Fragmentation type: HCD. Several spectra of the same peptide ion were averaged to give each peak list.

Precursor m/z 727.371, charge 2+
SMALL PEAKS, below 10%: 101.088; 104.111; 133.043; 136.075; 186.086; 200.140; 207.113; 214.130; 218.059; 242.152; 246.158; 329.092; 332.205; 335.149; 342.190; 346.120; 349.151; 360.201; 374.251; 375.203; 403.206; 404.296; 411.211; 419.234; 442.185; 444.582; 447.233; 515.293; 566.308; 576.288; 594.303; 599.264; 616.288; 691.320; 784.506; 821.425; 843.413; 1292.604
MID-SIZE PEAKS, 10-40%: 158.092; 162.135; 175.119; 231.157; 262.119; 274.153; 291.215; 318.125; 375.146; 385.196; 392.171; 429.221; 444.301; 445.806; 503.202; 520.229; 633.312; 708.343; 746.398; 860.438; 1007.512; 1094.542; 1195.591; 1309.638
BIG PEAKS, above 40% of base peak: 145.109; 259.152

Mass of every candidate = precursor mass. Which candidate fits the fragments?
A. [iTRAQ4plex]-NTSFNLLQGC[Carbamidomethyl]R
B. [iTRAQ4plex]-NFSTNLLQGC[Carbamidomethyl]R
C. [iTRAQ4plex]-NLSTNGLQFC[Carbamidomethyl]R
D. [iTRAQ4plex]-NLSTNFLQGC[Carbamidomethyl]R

It is A, [iTRAQ4plex]-NTSFNLLQGC[Carbamidomethyl]R. Matching b and y ions: 16 for A, 12 for B, 4 for C and 8 for D.

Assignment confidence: 0.99
Matched peaks: immonium C(cam) 133.043, cleaved tag 145.109, y1-NH3 158.092, y1 175.119, internal QG 186.086, internal GC[Carbamidomethyl] 218.059, a1 231.157, internal LQ 242.152, b1 259.152, internal FN 262.119, y2-NH3 318.125, a2 332.205, y2 335.149, b2-H2O 342.190, internal QGC[Carbamidomethyl] 346.120, internal SFN 349.151, b2 360.201, y3-NH3 375.146, internal FNL 375.203, y3 392.171, a3 419.234, b3-H2O 429.221, b3 447.233, y4-NH3 503.202, y4 520.229, a4 566.308, b4-H2O 576.288, b4 594.303, y5-NH3 616.288, y5 633.312, b5-NH3 691.320, b5 708.343, y6 746.398, b6 821.425, y7-NH3 843.413, y7 860.438, y8 1007.512, y9 1094.542, y10 1195.591